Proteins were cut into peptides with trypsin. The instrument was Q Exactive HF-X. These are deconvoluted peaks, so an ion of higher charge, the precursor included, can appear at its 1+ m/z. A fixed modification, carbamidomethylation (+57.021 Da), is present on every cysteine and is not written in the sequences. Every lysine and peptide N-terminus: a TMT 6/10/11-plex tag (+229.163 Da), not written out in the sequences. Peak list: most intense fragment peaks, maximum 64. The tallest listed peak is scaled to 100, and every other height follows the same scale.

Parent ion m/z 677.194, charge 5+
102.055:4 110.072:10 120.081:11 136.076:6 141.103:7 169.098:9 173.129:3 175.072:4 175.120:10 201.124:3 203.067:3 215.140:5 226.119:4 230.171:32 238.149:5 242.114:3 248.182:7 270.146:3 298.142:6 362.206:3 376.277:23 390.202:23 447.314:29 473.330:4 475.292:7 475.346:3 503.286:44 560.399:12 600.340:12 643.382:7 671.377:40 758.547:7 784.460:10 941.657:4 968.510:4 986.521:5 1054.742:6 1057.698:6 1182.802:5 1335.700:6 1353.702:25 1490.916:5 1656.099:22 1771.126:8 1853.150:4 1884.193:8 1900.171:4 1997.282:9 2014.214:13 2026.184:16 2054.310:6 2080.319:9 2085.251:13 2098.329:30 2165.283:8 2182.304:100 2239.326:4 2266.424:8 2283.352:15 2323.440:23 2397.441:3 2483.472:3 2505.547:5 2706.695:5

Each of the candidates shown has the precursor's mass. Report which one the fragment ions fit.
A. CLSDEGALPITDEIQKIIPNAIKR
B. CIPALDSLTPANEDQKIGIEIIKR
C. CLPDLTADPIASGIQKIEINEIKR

Answer: B
Ion types: b and y; matched: 3 for A, 17 for B and 4 for C.

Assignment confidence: 99%
Peak labels:
immonium E: 102.055
internal PA-CO: 141.103
internal PA: 169.098
internal SL-CO: 173.129
internal DS-CO: 175.072
y1: 175.120
internal SL: 201.124
internal DS: 203.067
internal LT: 215.140
whole tag: 230.171
internal TPA: 270.146
a1: 362.206
b1: 390.202
a2: 475.292
b2: 503.286
b3: 600.340
a4: 643.382
b4: 671.377
y4: 758.547
b5: 784.460
b7-H2O: 968.510
b7: 986.521
y7: 1057.698
y10: 1656.099
y11: 1771.126
y12: 1900.171
y13: 2014.214
y14: 2085.251
y15-NH3: 2165.283
y15: 2182.304
y16: 2283.352
y18: 2483.472